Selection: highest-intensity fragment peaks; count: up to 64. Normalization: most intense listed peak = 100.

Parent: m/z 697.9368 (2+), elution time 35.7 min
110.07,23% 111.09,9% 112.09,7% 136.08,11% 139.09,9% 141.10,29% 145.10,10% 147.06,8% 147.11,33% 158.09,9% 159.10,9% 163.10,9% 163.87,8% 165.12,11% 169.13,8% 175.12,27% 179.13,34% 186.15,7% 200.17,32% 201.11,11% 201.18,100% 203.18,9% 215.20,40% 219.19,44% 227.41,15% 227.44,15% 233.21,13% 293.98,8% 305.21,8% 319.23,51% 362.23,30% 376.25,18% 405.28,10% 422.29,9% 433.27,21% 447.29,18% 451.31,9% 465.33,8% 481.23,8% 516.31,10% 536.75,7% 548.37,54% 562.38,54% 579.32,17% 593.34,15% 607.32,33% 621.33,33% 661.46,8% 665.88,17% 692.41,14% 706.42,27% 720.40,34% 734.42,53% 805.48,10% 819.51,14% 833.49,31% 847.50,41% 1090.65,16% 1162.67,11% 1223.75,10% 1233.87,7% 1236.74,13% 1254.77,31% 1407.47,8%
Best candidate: (itraq8)-AAC(pam)LLPK(itraq8) (0.90)
Precursor mass error: +1.0 ppm
Intensity explained: 22%
Bond coverage: 6 of 6
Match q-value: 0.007
Precursor neutral mass: 1393.859 Da
Fragment annotation:
ion	m/z
cleaved tag	305.21
b1	376.25
b2	447.29
y1	451.31
y2	548.37
a3	593.34
b3	621.33
y3	661.46
a4	706.42
b4	734.42
b5	847.50

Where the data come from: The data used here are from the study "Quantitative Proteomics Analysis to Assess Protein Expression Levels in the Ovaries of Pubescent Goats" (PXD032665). The sample was sourced from Capra hircus. Recorded for this sample: strain: Anhui white goat; material: ovary; itraq mix: prepubertal and pubertal ovaries. Digestion protease: trypsin. Run on Q Exactive HF.